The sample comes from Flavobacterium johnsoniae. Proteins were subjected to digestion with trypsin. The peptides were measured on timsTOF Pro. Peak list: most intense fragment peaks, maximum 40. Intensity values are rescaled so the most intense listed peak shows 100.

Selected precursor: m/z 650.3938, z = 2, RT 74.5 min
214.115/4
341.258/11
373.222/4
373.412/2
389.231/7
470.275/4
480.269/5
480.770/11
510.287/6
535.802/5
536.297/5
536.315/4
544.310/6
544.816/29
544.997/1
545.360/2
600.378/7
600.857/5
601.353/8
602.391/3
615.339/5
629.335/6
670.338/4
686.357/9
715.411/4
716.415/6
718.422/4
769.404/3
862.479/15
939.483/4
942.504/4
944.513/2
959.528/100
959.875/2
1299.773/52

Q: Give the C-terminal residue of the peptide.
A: The residue is arginine (R).

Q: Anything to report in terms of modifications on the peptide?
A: Negative.

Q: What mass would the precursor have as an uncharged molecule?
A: Multiplying (m/z − 1.00728) by 2 gives a neutral mass of 1298.773 Da.

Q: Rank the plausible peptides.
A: VLKPFDVINVR, probability 0.99

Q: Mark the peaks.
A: 341.258 b3, 373.222 int. KPF, 480.269 y8^2, 535.802 y9-NH3^2, 544.310 y9^2, 600.378 y5, 600.857 y10^2, 715.411 y6, 862.479 y7, 942.504 y8-NH3, 959.528 y8, 1299.773 precursor